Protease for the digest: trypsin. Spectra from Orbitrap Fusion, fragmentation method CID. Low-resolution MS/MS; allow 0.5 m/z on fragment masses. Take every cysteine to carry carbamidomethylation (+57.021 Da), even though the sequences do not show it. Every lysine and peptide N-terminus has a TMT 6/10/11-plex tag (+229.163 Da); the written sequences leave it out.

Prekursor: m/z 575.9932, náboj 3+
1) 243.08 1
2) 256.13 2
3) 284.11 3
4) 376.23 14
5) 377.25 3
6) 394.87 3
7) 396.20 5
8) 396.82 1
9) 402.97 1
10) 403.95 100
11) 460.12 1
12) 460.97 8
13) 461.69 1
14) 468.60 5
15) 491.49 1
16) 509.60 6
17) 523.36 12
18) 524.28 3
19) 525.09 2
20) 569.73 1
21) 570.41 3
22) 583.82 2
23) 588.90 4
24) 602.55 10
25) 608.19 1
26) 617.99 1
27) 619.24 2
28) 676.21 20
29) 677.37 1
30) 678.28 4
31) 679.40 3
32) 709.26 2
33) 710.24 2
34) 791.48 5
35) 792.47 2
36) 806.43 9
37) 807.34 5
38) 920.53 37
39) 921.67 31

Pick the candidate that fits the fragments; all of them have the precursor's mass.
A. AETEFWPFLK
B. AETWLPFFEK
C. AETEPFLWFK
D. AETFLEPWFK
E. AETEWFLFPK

Answer: D

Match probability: 99%
Explained peaks:
ion	m/z
y1	376.23
y1 M+1	377.25
b5²⁺	396.20
y4²⁺	403.95
b6²⁺	460.97
y5²⁺	468.60
y2	523.36
y2 M+1	524.28
b8²⁺	602.55
b9²⁺	676.21
b4	678.28
b5	791.48
b5 M+1	792.47
y4	806.43
y4 M+1	807.34
b6	920.53